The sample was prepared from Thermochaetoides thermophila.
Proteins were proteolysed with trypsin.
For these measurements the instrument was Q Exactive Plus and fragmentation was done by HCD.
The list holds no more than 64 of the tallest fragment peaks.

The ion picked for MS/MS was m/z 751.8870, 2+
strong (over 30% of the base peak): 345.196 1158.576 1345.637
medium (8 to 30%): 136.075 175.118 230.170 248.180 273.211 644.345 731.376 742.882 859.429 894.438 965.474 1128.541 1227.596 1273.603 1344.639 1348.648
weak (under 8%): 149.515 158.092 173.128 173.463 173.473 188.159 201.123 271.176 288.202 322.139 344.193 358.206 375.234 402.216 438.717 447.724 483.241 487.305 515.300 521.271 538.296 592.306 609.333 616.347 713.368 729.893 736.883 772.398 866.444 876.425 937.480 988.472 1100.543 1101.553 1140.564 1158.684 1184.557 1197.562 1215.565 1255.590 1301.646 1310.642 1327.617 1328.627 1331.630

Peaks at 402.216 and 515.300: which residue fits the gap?
They sit 113.084 apart, and that matches leucine or isoleucine (L/I) (residue mass 113.084).

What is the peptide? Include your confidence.
(tmt)-N(deam)GLESYAYSLR
Chance of being right: 0.99

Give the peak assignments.
136.075 [imm Y], 158.092 [y1-NH3], 173.128 [int. SL-CO], 175.118 [y1], 201.123 [int. SL], 230.170 [intact tag], 271.176 [y2-NH3], 288.202 [y2], 322.139 [int. SYA], 345.196 [b1], 358.206 [y3-NH3], 375.234 [y3], 402.216 [b2], 487.305 [a3], 515.300 [b3], 521.271 [y4-NH3], 538.296 [y4], 592.306 [y5-NH3], 609.333 [y5], 616.347 [a4], 644.345 [b4], 713.368 [b5-H2O], 731.376 [b5], 742.882 [precursor-H2O 2+], 772.398 [y6], 859.429 [y7], 866.444 [a6], 876.425 [b6-H2O], 894.438 [b6], 937.480 [a7], 965.474 [b7], 988.472 [y8], 1100.543 [a8], 1101.553 [y9], 1128.541 [b8], 1140.564 [y10-H2O], 1158.576 [y10], 1197.562 [b9-H2O], 1215.565 [b9], 1310.642 [b10-H2O]

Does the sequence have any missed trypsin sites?
No site was missed.